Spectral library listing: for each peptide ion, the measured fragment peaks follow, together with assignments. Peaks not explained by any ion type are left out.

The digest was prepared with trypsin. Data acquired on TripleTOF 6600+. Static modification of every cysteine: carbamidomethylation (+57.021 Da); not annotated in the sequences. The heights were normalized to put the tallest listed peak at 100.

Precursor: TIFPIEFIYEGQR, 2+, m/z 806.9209
  120.08  28 immonium F
  187.14  55 a2
  215.14  100 b2
  362.20  17 b3
  424.23  6 int(FIY)
  459.27  11 b4
  600.34  11 int(PIEFI)
  626.32  43 y10(2+)
  652.30  44 y5
  912.46  44 y7
  1041.50  72 y8
  1154.60  17 y9
  1251.63  100 y10
Estimated probability: 99%

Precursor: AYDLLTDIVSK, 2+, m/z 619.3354
  207.11  82 a2
  235.11  31 b2
  333.22  15 y3
  350.13  77 b3
  463.22  23 b4
  561.32  15 y5
  662.37  85 y6
  775.46  87 y7
  888.54  39 y8
  905.47  15 b8
  1003.57  100 y9
  1091.54  7 b10
Estimated probability: 99%